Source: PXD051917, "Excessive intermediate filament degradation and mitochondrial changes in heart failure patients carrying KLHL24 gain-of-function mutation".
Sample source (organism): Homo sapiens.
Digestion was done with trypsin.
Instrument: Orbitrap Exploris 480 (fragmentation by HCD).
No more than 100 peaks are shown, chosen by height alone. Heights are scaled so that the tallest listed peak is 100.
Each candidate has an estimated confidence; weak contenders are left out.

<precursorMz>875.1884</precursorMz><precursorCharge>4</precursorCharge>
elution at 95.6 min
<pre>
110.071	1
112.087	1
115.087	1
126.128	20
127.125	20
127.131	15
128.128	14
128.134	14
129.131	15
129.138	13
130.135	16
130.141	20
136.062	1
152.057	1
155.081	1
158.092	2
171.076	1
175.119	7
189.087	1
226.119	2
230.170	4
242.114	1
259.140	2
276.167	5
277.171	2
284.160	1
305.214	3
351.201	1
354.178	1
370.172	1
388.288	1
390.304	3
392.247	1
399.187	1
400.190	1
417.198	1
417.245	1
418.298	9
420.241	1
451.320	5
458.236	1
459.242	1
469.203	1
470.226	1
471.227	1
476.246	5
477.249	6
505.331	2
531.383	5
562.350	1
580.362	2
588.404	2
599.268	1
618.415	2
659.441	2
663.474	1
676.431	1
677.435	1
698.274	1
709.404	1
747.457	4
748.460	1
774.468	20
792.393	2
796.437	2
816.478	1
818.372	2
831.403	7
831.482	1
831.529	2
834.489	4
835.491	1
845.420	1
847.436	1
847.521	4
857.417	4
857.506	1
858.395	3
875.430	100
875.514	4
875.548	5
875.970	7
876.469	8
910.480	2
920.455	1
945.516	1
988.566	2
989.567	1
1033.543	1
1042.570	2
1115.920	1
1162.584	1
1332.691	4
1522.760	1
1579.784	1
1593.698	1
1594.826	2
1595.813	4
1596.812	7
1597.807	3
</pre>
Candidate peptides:
  [+304.2071]-SLLESPGLTSGSDTPQQDNDQLNSEEK[+304.2071] [very strong, 99%]
Calculated mass: 3496.7302 Da | Explained intensity: 39% | Cleavages seen: 11 of 26 | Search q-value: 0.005 | Organism: Homo sapiens | Neutral mass: 3496.724 Da
Fragment annotation: reporter 126.128, reporter 127.125, reporter 127.131, reporter 128.128, reporter 128.134, reporter 129.131, reporter 129.138, reporter 130.135, reporter 130.141, tag ion 305.214, b1 392.247, y1 451.320, b2 505.331, y2-H2O 562.350, y2 580.362, b3 618.415, y3 709.404, b4 747.457, b4 M+1 748.460, y4 796.437, b5-H2O 816.478, b5 834.489, b5 M+1 835.491, y5 910.480, b7 988.566, b7 M+1 989.567